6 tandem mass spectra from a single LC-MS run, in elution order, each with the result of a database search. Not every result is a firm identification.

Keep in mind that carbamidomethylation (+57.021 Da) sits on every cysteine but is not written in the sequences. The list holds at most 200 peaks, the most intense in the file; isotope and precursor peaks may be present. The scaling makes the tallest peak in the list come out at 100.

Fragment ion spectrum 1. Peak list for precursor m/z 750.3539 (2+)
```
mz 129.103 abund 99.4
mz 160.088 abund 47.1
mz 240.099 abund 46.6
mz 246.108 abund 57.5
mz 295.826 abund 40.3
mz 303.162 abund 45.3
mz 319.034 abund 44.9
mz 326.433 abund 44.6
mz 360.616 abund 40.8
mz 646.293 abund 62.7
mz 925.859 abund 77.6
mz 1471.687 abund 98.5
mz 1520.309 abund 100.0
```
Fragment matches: nothing assigned
Assignment: not identified
Precursor neutral mass: 1498.693 Da

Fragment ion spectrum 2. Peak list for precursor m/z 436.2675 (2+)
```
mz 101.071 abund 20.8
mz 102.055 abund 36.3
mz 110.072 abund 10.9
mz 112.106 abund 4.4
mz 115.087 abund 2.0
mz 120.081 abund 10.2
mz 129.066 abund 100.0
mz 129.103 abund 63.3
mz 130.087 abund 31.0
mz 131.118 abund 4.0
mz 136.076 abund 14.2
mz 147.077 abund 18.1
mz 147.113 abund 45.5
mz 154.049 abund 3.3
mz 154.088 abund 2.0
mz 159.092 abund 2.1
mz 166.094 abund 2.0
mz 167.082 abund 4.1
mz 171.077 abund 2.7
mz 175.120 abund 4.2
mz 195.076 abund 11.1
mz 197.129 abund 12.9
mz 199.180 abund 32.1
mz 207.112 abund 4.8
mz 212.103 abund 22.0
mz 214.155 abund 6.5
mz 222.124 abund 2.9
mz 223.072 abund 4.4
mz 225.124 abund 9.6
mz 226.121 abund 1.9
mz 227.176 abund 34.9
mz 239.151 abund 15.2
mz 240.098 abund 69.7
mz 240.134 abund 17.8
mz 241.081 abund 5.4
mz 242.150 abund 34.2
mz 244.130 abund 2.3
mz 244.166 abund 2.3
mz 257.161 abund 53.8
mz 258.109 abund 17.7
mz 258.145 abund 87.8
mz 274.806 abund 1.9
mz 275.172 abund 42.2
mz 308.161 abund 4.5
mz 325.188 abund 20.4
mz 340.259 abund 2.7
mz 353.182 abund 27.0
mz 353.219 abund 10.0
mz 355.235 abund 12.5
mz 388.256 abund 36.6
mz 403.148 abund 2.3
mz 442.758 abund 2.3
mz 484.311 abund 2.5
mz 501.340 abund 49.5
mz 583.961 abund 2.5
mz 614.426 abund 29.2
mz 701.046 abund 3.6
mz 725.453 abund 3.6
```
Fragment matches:
- y1, 147.113
- y2, 275.172
- y3, 388.256
- y4, 501.340
- y5, 614.426
- b2, 258.109
- y1-H2O, 129.103
- y1-NH3, 130.087
- y2-H2O, 257.161
- y2-NH3, 258.145
- y4-NH3, 484.311
- y6-NH3, 725.453
- b2-H2O, 240.098
- b2-NH3, 241.081
- b3-H2O, 353.182
- a1, 102.055
- int(IL-CO), 199.180
- int(QI-CO), 214.155
- int(IL), 227.176
- int(QI), 242.150
- int(ILI), 340.259
- int(QIL), 355.235
- imm. Q, 101.071
Assignment: EQILIQK
How sure: very likely, 90%
Protein match: Basic membrane protein (TPE_2259, S6A1J5) | Precursor neutral mass: 870.520 Da | Order not fixed by the main ion series: E1-Q2

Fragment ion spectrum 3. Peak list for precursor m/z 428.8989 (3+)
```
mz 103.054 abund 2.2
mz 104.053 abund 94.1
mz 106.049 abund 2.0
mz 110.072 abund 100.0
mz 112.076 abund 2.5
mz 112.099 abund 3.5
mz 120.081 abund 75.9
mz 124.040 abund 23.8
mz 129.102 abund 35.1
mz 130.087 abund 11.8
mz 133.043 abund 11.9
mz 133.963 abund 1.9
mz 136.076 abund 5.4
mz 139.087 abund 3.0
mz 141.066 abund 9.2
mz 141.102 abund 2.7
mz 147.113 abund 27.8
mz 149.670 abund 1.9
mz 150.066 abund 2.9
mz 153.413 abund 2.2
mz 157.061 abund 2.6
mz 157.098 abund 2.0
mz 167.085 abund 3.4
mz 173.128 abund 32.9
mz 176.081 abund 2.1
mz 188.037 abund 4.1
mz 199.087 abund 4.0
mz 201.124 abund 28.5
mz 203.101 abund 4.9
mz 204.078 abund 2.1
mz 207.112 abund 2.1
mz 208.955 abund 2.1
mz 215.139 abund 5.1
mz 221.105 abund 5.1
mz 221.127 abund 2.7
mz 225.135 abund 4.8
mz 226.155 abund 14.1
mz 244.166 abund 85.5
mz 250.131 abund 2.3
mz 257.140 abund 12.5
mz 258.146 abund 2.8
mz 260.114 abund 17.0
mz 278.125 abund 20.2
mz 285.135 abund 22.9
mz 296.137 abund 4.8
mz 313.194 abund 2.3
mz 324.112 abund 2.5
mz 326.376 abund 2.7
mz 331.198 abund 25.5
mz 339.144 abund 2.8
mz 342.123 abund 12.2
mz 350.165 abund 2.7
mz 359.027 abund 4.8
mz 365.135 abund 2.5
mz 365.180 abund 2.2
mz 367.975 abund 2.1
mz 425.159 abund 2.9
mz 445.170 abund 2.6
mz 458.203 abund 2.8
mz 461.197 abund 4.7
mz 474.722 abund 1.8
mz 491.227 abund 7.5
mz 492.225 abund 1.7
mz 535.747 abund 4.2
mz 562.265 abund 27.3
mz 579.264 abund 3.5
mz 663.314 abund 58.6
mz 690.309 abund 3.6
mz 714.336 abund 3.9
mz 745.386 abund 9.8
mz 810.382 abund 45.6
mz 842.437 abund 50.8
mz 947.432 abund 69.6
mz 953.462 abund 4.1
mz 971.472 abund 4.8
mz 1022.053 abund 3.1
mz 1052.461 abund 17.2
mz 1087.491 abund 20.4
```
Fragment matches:
- y1, 147.113
- y3++, 203.101
- y6, 745.386
- y7, 842.437
- y8, 971.472
- b2, 201.124
- y1-H2O, 129.102
- y1-NH3, 130.087
- y2-H2O, 258.146
- y8-H2O, 953.462
- a2, 173.128
Assignment: LSLEPPRSEEK
How sure: very likely, 90%
Protein match: DUF2764 family protein (TPE_1504, S6A8K7) | Precursor neutral mass: 1283.675 Da | Order not fixed by the main ion series: L1-S2, P6-S8
Likely interfering peptide: M(+15.99)GMHFTACSPK (3+, m/z 428.19): y2 244.166, y3 331.198, y4 491.227, y5 562.265, y6 663.314, y7 810.382

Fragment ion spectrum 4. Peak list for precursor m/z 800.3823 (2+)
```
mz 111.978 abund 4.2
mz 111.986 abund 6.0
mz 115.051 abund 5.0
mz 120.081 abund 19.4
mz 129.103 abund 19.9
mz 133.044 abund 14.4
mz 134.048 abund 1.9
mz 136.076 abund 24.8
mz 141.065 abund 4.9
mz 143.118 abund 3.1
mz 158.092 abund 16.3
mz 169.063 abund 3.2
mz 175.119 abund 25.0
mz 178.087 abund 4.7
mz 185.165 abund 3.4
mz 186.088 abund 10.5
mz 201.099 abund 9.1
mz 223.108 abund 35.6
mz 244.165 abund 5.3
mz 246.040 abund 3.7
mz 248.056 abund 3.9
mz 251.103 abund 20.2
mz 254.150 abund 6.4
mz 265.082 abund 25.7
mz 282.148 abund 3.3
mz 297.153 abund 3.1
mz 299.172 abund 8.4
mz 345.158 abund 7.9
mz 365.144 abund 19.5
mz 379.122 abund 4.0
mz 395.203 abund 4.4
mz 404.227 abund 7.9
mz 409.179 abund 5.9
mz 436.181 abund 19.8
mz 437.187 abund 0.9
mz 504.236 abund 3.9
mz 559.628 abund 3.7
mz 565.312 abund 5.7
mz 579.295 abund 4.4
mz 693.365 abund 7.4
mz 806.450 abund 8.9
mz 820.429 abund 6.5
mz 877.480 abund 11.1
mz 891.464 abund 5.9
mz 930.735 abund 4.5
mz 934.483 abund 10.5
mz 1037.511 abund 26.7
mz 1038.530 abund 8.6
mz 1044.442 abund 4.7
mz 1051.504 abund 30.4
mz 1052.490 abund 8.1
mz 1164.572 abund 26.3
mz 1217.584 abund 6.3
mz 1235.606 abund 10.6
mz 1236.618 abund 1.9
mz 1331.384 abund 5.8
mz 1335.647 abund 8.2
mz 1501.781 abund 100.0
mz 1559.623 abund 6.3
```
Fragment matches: nothing assigned
Assignment: no confident match
Precursor neutral mass: 1598.750 Da

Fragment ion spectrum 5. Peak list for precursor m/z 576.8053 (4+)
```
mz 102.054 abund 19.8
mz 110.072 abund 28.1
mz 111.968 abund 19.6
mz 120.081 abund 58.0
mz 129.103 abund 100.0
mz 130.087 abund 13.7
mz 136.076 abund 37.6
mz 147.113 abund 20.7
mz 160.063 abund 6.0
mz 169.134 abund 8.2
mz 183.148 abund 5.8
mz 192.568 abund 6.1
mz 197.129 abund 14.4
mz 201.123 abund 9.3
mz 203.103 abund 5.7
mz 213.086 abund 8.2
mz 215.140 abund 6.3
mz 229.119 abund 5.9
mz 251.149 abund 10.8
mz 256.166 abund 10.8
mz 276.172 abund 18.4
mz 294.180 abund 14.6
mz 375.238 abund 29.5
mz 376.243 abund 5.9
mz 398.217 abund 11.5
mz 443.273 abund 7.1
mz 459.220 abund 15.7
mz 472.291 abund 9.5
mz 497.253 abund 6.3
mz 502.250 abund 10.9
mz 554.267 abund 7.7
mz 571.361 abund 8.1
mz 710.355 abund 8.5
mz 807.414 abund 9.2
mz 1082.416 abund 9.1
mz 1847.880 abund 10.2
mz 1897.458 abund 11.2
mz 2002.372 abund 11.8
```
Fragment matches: nothing assigned
Assignment: no peptide assigned
Precursor neutral mass: 2303.192 Da
Several fragments fit a peptide of similar m/z: FKVPVITSMHIENPGVEMFK (4+, m/z 576.56): y1 147.113, b2 276.172, y2 294.180, b3 375.238, b4 472.291, y4 554.267, b5 571.361, y6 710.355

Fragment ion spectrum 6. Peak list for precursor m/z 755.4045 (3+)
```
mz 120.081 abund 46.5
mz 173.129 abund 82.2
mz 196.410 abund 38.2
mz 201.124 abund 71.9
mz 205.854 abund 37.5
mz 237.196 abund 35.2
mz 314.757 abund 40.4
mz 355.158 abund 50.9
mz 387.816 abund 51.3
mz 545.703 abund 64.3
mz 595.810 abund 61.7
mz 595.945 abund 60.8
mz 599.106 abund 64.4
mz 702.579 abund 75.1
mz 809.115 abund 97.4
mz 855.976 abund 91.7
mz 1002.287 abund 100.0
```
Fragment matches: nothing assigned
Assignment: none found
Precursor neutral mass: 2263.192 Da

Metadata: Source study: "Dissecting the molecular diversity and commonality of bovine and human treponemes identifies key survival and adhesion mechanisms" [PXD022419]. Sample conditions: organism: Treponema pedis; material: cell pellet. Protease for the digest: trypsin. Acquisition was done on Q Exactive.